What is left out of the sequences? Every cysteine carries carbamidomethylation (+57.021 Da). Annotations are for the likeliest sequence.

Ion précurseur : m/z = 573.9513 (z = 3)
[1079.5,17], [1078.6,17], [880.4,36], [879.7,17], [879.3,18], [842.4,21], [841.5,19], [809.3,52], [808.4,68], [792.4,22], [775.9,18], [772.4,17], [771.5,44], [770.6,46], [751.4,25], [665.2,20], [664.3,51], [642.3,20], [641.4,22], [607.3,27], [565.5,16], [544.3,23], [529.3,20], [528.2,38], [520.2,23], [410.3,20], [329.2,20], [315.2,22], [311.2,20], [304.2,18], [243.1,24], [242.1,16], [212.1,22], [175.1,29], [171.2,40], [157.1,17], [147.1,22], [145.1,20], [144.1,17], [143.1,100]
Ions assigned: {"y1 +R": 175.1, "y2 +E": 304.2, "y4 +SE": 520.2, "y5 +S": 607.3, "y6 +G": 664.3, "y7 +S": 751.4, "y8 +G": 808.4, "y9 +A": 879.3, "y11 +EA": 1079.5, "b6": 528.2, "b7 +L": 641.4, "b8 +E": 770.6, "b9 +A": 841.5, "y1-18": 157.1, "y6 iso1": 665.2}
Hits:
* KAVASALEAAGSGSSEER (0.99)
Formula: C69H118N22O29
Calculated monoisotopic mass: 1718.8435 Da
Error: -6.6 ppm
Bond coverage: 11 of 17
Protein match: Uncharacterized protein (AB1Y20_007492, A0AB34IVK8)
Species: Prymnesium parvum
Observed mass: 1718.832 Da
Residues whose order the peaks leave open: K1-A6, S15-E16

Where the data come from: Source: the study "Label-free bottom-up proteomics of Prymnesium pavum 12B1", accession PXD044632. Organism(s): Prymnesium parvum. Sample details: strain: 12B1; material: lyophilized cell pellet; extract: tryptic peptides (urea/SDS lysate). The proteins had been digested by trypsin. Instrument used: Orbitrap Fusion. Fragmentation used: HCD. Fragment m/z values are accurate only to about 0.5.